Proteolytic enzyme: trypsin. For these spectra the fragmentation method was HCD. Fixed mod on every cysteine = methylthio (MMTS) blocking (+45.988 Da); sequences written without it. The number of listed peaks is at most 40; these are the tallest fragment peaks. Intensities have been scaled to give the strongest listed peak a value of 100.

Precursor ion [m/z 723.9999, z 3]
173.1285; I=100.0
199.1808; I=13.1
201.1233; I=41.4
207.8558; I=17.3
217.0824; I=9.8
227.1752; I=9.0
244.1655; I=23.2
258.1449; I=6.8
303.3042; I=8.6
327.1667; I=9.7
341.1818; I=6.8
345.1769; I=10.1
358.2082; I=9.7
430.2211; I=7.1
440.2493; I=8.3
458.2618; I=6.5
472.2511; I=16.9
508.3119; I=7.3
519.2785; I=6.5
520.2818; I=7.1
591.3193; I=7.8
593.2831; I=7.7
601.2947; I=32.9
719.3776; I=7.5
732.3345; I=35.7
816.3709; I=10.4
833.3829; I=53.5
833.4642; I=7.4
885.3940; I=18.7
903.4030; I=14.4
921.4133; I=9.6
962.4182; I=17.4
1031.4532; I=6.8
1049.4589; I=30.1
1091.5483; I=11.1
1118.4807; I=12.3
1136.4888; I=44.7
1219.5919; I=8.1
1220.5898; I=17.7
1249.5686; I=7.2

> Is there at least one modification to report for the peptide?
No, none to report.

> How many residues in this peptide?
Peptide length = 21 residues.

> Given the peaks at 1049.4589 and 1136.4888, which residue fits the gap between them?
The separation is 87.0299, consistent with serine (S) at residue mass 87.0320.

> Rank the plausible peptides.
TVSGISDSSSLSSETMENNPK
Confidence: 99%

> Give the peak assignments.
244.17 → y2
358.21 → y3
472.25 → y4
601.29 → y5
732.33 → y6
833.38 → y7
962.42 → y8
1049.46 → y9
1136.49 → y10
1249.57 → y11
201.12 → b2
345.18 → b4
458.26 → b5
921.41 → b10
341.18 → y3-NH3
1031.45 → y9-H2O
1118.48 → y10-H2O
327.17 → b4-H2O
440.25 → b5-H2O
816.37 → b9-H2O
903.40 → b10-H2O
173.13 → a2
217.08 → int. SE
258.14 → int. SGI

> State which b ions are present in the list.
b2, b4, b5 and b10.

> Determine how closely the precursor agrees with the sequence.
The calculated m/z comes out at 723.9987, for an error of +1.6 ppm.

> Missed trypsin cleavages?
No missed cleavages.

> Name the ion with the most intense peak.
The peak at m/z 173.1285 is the ion a2, which here means the first 2 residues (TV), charge 1+, minus CO.